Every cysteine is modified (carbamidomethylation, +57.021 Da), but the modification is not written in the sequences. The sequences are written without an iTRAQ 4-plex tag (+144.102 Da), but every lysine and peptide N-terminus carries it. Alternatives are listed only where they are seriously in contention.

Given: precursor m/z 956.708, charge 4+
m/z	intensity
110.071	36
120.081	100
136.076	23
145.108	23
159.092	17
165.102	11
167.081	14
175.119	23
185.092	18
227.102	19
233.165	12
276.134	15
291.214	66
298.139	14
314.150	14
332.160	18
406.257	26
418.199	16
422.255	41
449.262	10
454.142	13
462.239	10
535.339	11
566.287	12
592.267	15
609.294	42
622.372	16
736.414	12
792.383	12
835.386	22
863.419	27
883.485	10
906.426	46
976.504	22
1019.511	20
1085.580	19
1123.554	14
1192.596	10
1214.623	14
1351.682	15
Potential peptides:
* FR[Deamidated]CPEALFQPSFLGMESCGIHETTFNSIMK (possible)
Neutral mass: 3822.803 Da
Assigned peaks:
110.071	36	immonium H
120.081	100	immonium F
136.076	23	none
145.108	23	cleaved tag
159.092	17	none
165.102	11	none
167.081	14	int(PS-H2O)
175.119	23	none
185.092	18	int(PS)
227.102	19	int(PE)
233.165	12	none
276.134	15	int(FQ)
291.214	66	y1
298.139	14	int(PEA)
314.150	14	int(PSF-H2O)
332.160	18	int(PSF)
406.257	26	none
418.199	16	b5²⁺
422.255	41	y2
449.262	10	b2
454.142	13	none
462.239	10	none
535.339	11	y3
566.287	12	none
592.267	15	b3-NH3
609.294	42	b3
622.372	16	y4
736.414	12	y5
792.383	12	none
835.386	22	b5
863.419	27	none
883.485	10	y6
906.426	46	b6
976.504	22	none
1019.511	20	b7
1085.580	19	y8
1123.554	14	none
1192.596	10	none
1214.623	14	y9
1351.682	15	y10

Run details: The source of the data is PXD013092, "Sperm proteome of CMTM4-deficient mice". Organism(s): Mus musculus. Conditions of this sample: material: sperm; itraq mix: Cmtm4 knockout and wild type. For digestion, trypsin was used. The mass spectrometer used for acquisition was Q Exactive.